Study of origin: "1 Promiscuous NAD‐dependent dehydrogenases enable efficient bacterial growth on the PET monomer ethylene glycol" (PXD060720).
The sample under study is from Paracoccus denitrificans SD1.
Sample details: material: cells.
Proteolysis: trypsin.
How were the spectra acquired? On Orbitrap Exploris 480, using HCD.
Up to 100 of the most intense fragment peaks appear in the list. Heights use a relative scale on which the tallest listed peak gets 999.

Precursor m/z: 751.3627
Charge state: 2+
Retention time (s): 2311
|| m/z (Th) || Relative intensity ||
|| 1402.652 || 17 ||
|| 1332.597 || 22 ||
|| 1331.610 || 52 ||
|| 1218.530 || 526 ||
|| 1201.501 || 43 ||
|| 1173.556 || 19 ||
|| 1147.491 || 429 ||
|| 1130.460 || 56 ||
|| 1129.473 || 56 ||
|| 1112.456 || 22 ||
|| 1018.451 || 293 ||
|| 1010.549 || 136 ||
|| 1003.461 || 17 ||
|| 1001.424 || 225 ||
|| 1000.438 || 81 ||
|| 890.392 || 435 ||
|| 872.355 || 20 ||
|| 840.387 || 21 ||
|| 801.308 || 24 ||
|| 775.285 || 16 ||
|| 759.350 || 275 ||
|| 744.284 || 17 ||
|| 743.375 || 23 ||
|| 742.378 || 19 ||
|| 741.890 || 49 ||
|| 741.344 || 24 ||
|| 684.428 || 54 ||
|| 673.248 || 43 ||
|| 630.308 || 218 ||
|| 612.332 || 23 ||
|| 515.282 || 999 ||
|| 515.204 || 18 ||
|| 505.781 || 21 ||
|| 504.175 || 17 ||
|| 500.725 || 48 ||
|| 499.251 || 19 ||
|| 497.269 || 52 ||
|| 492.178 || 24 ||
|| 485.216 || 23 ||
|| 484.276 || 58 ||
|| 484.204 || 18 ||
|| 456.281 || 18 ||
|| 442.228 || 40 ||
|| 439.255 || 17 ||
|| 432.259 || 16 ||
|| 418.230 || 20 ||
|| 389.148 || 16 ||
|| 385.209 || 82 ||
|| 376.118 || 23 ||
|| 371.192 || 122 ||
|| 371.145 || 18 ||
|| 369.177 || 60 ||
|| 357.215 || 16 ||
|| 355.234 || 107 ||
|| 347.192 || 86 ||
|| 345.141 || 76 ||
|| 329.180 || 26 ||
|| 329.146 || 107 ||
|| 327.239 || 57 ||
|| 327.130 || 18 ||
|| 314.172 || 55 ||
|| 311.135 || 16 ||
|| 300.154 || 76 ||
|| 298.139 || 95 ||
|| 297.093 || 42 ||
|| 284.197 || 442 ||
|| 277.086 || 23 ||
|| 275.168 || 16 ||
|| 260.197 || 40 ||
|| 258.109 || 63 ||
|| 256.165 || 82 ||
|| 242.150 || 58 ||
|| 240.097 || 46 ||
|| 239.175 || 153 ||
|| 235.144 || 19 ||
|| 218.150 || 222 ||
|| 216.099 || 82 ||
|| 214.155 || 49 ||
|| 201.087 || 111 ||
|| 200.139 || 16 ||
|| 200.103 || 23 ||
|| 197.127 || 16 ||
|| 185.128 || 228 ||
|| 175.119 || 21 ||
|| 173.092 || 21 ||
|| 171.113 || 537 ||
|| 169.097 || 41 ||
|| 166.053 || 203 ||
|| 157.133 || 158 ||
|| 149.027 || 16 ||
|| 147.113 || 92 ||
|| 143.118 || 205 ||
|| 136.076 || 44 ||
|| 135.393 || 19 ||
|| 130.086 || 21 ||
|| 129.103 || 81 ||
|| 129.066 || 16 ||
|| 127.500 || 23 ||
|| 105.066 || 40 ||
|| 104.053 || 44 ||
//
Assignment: VAIAEQMEDPAEAK, very strong, 99%
Modified residues: none
Theoretical neutral mass: 1500.7130 Da
Mass error: -1.4 ppm
Matched intensity: 79%
Backbone bonds with an ion: 13 of 13
Organism: Paracoccus denitrificans
Measured neutral mass: 1500.711 Da
Residues whose order the peaks leave open: none
Explained peaks: 104.053 is Imm-M, 129.103 is y1-H2O, 130.086 is y1-NH3, 143.118 is a2, 147.113 is y1, 157.133 is internal AI-CO, 169.097 is internal PA, 171.113 is b2, 173.092 is internal AE-CO, 185.128 is internal AI, 200.139 is y2-H2O, 201.087 is internal AE, 218.150 is y2, 240.097 is internal EQ-H2O, 256.165 is internal AIA, 258.109 is internal EQ, 284.197 is b3, 298.139 is internal PAE, 311.135 is internal AEQ-H2O, 314.172 is internal IAE, 327.239 is a4, 329.146 is internal AEQ, 329.180 is y3-H2O, 347.192 is y3, 355.234 is b4, 369.177 is internal PAEA, 376.118 is internal MED, 385.209 is internal AIAE, 389.148 is internal EQM, 418.230 is y4, 442.228 is internal IAEQ, 456.281 is a5, 484.276 is b5, 497.269 is y5-H2O, 500.725 is y9-H2O++, 504.175 is internal QMED, 515.282 is y5, 612.332 is b6, 630.308 is y6, 741.344 is y7-H2O, 743.375 is b7, 759.350 is y7, 890.392 is y8, 1000.438 is y9-H2O, 1001.424 is y9-NH3, 1018.451 is y9, 1129.473 is y10-H2O, 1130.460 is y10-NH3, 1147.491 is y10, 1201.501 is y11-NH3, 1218.530 is y11, 1331.610 is y12, 1402.652 is y13
Looks chimeric with: SQEM[Oxidation]PNDPDLVIK [z=2] - 216.099 is b2, 260.197 is y2, 345.141 is b3, 492.178 is b4, 684.428 is y6, 1010.549 is y9